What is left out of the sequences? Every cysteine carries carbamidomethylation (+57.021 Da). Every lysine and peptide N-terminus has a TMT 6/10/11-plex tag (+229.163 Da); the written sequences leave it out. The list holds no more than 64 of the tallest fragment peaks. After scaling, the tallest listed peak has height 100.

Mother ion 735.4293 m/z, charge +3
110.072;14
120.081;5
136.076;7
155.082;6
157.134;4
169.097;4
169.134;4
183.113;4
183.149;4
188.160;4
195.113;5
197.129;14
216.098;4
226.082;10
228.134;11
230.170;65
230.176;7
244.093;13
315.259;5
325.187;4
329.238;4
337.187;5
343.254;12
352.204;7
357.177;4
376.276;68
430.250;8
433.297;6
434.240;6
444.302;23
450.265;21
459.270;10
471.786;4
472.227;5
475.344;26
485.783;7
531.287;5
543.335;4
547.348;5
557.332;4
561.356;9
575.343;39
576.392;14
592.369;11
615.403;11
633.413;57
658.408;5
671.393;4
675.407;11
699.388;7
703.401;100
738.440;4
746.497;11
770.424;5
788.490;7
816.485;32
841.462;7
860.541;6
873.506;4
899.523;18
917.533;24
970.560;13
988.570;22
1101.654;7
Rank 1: LTMQITALNENLGTVK, 99%
Modified residues: only the fixed ones; Formula: C91[13C]8H172N22[15N]2O29S; Precursor mass error: +0.4 ppm; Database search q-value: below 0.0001; Residues whose order the peaks leave open: N9-E10
Fragment ions:
y1 376.276
y2 475.344
y3 576.392
y4 633.413
y5 746.497
y6 860.541
b1 343.254
b2 444.302
b3 575.343
b4 703.401
b5 816.485
b6 917.533
b7 988.570
b8 1101.654
y4-H2O 615.403
b3-H2O 557.332
b6-H2O 899.523
b7-H2O 970.560
a1 315.259
a3 547.348
a4 675.407
a5 788.490
int. NE-CO 216.098
int. NE-H2O 226.082
int. LN 228.134
int. NE 244.093
int. LNE 357.177
cleaved tag 230.170

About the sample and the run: Organism of origin: Homo sapiens. Recorded for this sample: run type: fraction series; material: cells; fraction: 7. Protease used: trypsin. Fragmentation was carried out by HCD, with Q Exactive HF as the instrument.